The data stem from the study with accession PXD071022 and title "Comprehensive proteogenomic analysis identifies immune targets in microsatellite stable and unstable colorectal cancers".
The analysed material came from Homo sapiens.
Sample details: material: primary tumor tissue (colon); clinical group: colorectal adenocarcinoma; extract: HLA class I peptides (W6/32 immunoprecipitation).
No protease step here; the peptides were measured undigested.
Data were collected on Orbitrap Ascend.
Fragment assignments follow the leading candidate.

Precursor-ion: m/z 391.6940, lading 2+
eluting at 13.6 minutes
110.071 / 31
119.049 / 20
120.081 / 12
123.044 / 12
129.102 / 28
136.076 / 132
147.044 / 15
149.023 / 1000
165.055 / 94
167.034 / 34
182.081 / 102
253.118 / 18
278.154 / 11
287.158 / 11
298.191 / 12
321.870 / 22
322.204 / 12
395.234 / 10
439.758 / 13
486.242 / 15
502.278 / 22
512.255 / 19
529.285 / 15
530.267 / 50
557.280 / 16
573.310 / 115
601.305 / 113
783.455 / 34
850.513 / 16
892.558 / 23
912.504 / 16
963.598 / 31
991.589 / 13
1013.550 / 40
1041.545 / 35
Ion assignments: 136.076 = imm Y, 182.081 = y1, 253.118 = y2, 512.255 = b6-H2O, 530.267 = b6, 573.310 = a7, 601.305 = b7
Possible identities: {"AGRSGTAY": "90%"}
Chemical formula: C32H51N11O12
Mass error: +2.0 ppm
Matched intensity: 25%
Bonds covered: 2 of 7
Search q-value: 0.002
From protein: ATP-dependent RNA helicase DDX54 (DDX54, Q8TDD1)
Position in protein: 432-439
Taxon: Homo sapiens
Precursor neutral mass: 781.373 Da